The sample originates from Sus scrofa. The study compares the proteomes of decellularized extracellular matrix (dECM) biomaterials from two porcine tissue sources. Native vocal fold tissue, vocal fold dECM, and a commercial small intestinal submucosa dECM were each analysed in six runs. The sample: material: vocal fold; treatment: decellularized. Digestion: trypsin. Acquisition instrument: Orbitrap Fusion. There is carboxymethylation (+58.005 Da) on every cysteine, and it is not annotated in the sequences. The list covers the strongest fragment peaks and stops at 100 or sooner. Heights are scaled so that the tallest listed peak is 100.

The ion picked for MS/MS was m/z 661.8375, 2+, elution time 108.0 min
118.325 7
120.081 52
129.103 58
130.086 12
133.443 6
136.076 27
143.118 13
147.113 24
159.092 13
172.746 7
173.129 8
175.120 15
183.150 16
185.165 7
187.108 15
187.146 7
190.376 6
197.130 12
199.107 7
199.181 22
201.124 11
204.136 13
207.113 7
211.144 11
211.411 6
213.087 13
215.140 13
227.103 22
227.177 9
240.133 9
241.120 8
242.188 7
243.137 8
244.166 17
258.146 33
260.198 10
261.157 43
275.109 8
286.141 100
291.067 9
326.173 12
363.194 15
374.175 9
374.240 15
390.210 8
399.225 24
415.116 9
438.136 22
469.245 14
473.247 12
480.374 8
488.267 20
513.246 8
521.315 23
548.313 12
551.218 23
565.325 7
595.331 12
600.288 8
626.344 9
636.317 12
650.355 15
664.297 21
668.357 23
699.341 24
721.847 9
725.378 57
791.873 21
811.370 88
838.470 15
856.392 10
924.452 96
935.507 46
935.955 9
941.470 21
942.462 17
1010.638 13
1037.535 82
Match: DGIILCEFINK (0.99)
Modified residues: only the fixed ones | Chemical formula: C59H95N13O19S | Calculated monoisotopic mass: 1321.6588 Da | Precursor mass error: +1.3 ppm | Intensity explained: 46% | Bond coverage: 8 of 10 | Neutral mass: 1321.660 Da | Order not shown by the fragments: D1-I3
Fragment ions: 286.141 -> b3; 924.452 -> y7; 811.370 -> y6; 1037.535 -> y8; 129.103 -> y1-H2O; 120.081 -> immonium F; 261.157 -> y2; 258.146 -> a3; 399.225 -> b4; 147.113 -> y1; 551.218 -> internal LCEF; 521.315 -> y4; 438.136 -> internal CEF; 650.355 -> y5; 374.240 -> y3; 130.086 -> y1-NH3